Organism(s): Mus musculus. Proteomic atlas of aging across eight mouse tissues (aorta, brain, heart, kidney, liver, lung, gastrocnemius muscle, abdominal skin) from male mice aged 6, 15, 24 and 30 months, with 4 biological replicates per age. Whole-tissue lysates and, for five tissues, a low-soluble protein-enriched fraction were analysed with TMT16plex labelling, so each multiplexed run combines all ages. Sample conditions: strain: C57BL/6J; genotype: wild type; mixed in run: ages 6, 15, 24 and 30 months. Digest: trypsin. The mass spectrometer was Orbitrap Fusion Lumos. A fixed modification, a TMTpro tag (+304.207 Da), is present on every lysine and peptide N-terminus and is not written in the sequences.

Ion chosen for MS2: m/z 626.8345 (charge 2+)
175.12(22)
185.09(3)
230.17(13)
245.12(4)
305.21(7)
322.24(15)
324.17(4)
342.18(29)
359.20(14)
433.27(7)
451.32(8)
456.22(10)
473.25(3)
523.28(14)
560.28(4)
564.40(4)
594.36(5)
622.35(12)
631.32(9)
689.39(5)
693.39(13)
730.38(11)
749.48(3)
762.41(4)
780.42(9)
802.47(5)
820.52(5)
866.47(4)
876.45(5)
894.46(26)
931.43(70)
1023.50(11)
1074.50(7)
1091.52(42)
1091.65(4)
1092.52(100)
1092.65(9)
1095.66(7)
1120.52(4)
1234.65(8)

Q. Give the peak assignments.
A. 175.12 [y1] | 359.20 [y3] | 473.25 [y4] | 560.28 [y5] | 631.32 [y6] | 730.38 [y7] | 523.28 [b1] | 622.35 [b2] | 693.39 [b3] | 780.42 [b4] | 894.46 [b5] | 245.12 [y2-NH3] | 342.18 [y3-NH3] | 456.22 [y4-NH3] | 762.41 [b4-H2O] | 876.45 [b5-H2O] | 594.36 [a2] | 866.47 [a5] | 305.21 [whole tag]

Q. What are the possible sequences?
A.
1. W[Dioxidation]VASNPSR, 0.90

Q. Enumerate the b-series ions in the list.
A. b1, b2, b3, b4 and b5.

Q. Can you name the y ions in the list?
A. y1, y3, y4, y5, y6 and y7.

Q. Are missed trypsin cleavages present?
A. Zero missed sites.